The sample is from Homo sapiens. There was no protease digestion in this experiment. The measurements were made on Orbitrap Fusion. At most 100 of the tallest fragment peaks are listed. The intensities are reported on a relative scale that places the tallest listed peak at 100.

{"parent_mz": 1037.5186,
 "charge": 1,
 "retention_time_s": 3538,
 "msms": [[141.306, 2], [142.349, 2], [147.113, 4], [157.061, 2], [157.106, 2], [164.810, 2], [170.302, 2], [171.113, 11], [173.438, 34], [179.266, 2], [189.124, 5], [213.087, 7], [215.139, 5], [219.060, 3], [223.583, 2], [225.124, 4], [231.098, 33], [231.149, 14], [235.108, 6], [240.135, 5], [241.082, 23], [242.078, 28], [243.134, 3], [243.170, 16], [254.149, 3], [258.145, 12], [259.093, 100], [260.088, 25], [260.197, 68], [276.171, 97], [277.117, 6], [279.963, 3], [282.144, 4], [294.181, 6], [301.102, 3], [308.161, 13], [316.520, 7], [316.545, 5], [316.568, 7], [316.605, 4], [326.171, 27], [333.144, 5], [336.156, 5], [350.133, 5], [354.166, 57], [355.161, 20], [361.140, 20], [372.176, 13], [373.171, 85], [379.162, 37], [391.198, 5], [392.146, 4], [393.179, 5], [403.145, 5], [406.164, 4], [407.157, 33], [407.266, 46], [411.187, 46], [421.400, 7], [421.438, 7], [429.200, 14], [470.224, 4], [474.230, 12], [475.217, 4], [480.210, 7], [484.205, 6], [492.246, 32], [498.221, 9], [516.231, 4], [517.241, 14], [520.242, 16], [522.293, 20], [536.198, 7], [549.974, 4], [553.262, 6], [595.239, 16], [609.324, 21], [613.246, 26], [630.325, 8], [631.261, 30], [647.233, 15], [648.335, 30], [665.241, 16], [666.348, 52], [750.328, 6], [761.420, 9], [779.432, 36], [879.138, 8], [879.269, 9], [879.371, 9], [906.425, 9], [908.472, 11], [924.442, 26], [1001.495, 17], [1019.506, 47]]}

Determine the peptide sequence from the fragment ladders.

The precursor, m/z 1037.5186 with charge state 1+, has neutral mass 1036.511 Da.

Series: y; read from: C-terminus; start: water plus a proton (19.018):
y2 260.197: +241.179 = possibly K + L/I (order not shown)
y3 407.266: +147.069 = F
y4 522.293: +115.027 = D
y5 609.324: +87.031 = S
y6 666.348: +57.024 = G
y7 779.432: +113.084 = L/I
y8 908.472: +129.040 = E
Last y ion to MH+: 129.05 = E

b series from the N-terminal end, starting value H+ (1.007):
b2 259.093: +258.086 = possibly E + E
b3 372.176: +113.083 = L/I
b4 429.200: +57.024 = G
b5 516.231: +87.031 = S
b6 631.261: +115.030 = D
b8 906.425: +275.164 = possibly F + K (order not shown)
Subtracting water and the last b ion from MH+: 113.08 = L/I

From b 906.425, y 260.197 and the neutral mass: 128.10 = K

The spectrum matches EEIGSDFKI, whose calculated mass is 1036.508 Da. The masses do not tell L from I, so that choice is not read from the ladders.

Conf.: almost certain, 99%
Fragment annotation:
a2	231.10
internal IGS-18	240.14
internal GSD-18	242.08
internal IGS	258.15
b2	259.09
internal GSD	260.09
y2	260.20
internal SDF	350.13
b3	372.18
internal IGSD	373.17
internal DFK	391.20
internal GSDF	407.16
y3	407.27
b4-18	411.19
b4	429.20
b5-18	498.22
b5	516.23
y4	522.29
y5	609.32
b6-18	613.25
b6	631.26
y6-18	648.34
y6	666.35
y7-18	761.42
y7	779.43
b8	906.43
y8	908.47
parent-18	1019.51